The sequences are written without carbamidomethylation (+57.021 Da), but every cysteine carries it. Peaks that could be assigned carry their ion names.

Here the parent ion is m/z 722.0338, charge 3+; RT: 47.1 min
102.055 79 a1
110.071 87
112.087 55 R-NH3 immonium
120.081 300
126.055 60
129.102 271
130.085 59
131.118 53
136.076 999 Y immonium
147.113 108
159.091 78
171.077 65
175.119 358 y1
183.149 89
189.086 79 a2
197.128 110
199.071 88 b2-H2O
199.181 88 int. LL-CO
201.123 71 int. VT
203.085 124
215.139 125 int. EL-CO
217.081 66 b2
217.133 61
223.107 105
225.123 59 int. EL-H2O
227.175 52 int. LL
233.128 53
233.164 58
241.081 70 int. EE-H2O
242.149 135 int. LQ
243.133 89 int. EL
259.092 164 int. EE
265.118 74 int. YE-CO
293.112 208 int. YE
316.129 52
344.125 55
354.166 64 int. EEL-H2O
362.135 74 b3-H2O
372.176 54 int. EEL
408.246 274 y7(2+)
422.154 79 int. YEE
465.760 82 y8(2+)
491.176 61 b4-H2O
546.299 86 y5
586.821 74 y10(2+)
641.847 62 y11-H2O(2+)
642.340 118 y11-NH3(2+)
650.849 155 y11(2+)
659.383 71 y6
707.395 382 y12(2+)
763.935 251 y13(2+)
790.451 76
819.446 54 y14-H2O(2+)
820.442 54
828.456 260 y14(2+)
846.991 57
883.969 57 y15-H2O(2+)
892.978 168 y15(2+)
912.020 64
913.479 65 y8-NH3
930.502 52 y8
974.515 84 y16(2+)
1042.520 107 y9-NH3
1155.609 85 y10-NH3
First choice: ESYEELLQLEDRLGNVTR
Reliability: 0.99
Modifications: none
Calculated mass: 2163.0808 Da
Share of listed intensity explained: 74%

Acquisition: Sample details: run type: standard. The spectra were recorded with HCD fragmentation. Material: synthetic peptides.